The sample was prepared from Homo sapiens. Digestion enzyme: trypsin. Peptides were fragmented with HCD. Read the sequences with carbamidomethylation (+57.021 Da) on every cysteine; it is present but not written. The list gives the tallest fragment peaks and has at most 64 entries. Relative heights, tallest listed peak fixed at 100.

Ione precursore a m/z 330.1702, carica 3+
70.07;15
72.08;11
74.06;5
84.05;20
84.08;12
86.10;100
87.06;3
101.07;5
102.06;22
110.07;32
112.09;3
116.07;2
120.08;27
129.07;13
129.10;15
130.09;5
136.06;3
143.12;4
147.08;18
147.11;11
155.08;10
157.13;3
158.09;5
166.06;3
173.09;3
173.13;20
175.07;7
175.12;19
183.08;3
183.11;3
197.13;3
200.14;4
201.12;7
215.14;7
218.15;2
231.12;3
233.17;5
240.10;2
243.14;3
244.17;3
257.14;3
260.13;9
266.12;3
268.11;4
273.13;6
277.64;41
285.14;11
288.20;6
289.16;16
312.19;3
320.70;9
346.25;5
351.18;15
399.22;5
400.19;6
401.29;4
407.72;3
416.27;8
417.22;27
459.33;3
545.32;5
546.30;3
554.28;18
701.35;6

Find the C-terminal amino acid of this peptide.
Arginine (R)

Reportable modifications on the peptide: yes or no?
No, none to report.

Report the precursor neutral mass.
The calculation (m/z − 1.00728) × 3 returns 987.489 Da.

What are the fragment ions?
84.05 (immonium Q-NH3) | 86.10 (immonium L/I) | 101.07 (immonium Q) | 110.07 (immonium H) | 112.09 (immonium R-NH3) | 120.08 (immonium F) | 147.08 (a2) | 158.09 (y1-NH3) | 173.13 (SL-CO internal) | 175.07 (b2) | 175.12 (y1) | 183.11 (SL-H2O internal) | 201.12 (SL internal) | 257.14 (FH-CO internal) | 266.12 (HQ internal) | 277.64 (y5^2) | 285.14 (FH internal) | 289.16 (y3) | 351.18 (y6^2) | 400.19 (y4-NH3) | 407.72 (y7^2) | 417.22 (y4) | 554.28 (y5) | 701.35 (y6)

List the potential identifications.
#1 SSLFHQGGR, probability 0.99

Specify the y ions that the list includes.
y1, y3, y4, y5, y6 and y7.

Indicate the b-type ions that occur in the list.
b2.

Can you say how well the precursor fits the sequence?
Since the calculated m/z is 330.1702, the error works out to +0.1 ppm.